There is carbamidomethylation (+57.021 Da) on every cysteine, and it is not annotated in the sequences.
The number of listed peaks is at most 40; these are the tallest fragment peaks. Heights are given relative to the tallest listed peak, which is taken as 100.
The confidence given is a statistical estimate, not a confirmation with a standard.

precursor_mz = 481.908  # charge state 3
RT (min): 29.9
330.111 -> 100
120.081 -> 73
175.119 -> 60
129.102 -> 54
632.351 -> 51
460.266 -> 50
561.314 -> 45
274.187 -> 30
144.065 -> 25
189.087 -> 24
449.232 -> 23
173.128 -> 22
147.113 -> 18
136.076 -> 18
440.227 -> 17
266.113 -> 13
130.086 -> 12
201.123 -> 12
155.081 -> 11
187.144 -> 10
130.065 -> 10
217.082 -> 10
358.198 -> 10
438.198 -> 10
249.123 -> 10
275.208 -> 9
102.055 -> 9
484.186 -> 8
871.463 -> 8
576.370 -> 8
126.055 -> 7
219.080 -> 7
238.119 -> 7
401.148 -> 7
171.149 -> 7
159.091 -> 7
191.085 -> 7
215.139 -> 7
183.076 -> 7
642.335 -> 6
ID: DTFEDM[Oxidation]LTSIKK 0.90
Mods: oxidation on M6
Formula: C62H102N14O23S
Calculated monoisotopic mass: 1442.6963 Da
Backbone bonds with an ion: 4 of 11
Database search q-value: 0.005
Fragment ions: Imm-E (102.055); Imm-F (120.081); y1-H2O (129.102); y1-NH3 (130.086); y1 (147.113); a2 (189.087); b2 (217.082); y2 (275.208); y5 (576.370)

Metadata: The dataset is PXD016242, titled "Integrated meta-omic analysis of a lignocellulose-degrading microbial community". Experimental condition: organism: SEM1b microbial consortium (Ruminiclostridium thermocellum, Coprothermobacter proteolyticus, Methanothermobacter thermautotrophicus and others); material: cells from culture; medium: spruce cellulose medium; time: 23 h. The peptides result from digestion with trypsin. The measurements used Q Exactive as the mass spectrometer and HCD for fragmentation.